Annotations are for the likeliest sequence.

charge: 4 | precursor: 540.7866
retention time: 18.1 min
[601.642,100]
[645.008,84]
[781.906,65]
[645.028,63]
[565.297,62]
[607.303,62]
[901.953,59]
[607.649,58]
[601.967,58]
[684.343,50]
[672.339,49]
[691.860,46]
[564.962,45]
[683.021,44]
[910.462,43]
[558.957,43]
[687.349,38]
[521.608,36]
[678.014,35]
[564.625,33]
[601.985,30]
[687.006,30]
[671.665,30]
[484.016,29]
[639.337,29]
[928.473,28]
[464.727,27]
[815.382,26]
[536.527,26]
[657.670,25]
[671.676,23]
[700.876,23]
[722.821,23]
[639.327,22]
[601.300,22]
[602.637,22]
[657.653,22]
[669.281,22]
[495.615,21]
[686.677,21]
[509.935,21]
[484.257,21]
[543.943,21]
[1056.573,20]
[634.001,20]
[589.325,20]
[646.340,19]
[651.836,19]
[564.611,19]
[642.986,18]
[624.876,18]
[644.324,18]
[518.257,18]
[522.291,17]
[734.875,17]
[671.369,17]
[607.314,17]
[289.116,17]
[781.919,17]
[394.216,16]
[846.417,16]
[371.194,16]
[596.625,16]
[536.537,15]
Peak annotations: 684.343 y6, 815.382 y7 +M, 928.473 y8 +L, 1056.573 y9 +K, 781.906 y13^2, 521.608 y13^3, 846.417 y14^2 +E, 564.625 y14^3, 910.462 y15^2 +Q, 607.314 y15^3, 645.008 y16^3 +L, 683.021 y17^3 +N, 564.962 b14^3, 691.860 y12-17^2, 901.953 y15-17^2, 536.527 prec-17^4, 371.194 int(LQE), 565.297 b14^3 isotope
Sequences that fit:
1. LNLQEYQSKKLMSEHGVR (99%)
Chemical formula: C93H154N28O29S | Calculated monoisotopic mass: 2159.1157 Da | Mass error: +0.7 ppm | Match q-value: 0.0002 | Protein match: Succinate--CoA ligase [GDP-forming] subunit beta, mitochondrial (Suclg2, Q9Z2I8) | Position in protein: 39-56 | Taxon: Mus musculus | Order taken from the database: Y6-K9, S13-E14, H15-R18

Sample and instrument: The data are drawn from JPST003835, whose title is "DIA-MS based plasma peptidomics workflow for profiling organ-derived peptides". Sample organism: Mus musculus. The study builds a DIA-MS peptidomics workflow for mouse plasma, using organ-derived peptides to make empirical spectral libraries. Peptide extracts from plasma and eleven organs were acquired by DDA and DIA, used to build libraries, and then applied to plasma DIA data. No digest: the peptides were measured without adding a protease. Instrument = timsTOF HT.